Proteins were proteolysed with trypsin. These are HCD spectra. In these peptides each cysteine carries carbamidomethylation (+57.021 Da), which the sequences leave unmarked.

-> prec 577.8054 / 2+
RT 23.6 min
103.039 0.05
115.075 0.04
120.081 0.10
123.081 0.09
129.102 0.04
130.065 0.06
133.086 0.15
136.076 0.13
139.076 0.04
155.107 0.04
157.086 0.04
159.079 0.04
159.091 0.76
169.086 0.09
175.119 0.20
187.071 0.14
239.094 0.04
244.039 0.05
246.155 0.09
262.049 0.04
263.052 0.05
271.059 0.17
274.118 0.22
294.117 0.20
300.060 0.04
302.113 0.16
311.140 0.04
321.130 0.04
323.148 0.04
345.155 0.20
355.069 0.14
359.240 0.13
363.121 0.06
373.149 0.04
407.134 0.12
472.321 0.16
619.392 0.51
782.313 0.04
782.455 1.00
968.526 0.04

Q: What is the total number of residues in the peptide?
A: It contains 9 residues.

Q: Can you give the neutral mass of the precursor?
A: From (m/z − 1.00728) × 2 we get 1153.596 Da.

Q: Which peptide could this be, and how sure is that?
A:
- AN[Deamidated]WYFLLAR (0.99)

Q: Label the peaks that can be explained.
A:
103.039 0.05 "?"
115.075 0.04 "?"
120.081 0.10 "imm(F)"
123.081 0.09 "?"
129.102 0.04 "?"
130.065 0.06 "?"
133.086 0.15 "?"
136.076 0.13 "imm(Y)"
139.076 0.04 "?"
155.107 0.04 "?"
157.086 0.04 "?"
159.079 0.04 "?"
159.091 0.76 "imm(W)"
169.086 0.09 "?"
175.119 0.20 "y1"
187.071 0.14 "b2"
239.094 0.04 "?"
244.039 0.05 "?"
246.155 0.09 "y2"
262.049 0.04 "?"
263.052 0.05 "?"
271.059 0.17 "?"
274.118 0.22 "int(N[Deamidated]W-28)"
294.117 0.20 "?"
300.060 0.04 "?"
302.113 0.16 "int(N[Deamidated]W)"
311.140 0.04 "int(YF)"
321.130 0.04 "?"
323.148 0.04 "?"
345.155 0.20 "a3"
355.069 0.14 "?"
359.240 0.13 "y3"
363.121 0.06 "?"
373.149 0.04 "b3"
407.134 0.12 "?"
472.321 0.16 "y4"
619.392 0.51 "y5"
782.313 0.04 "?"
782.455 1.00 "y6"
968.526 0.04 "y7"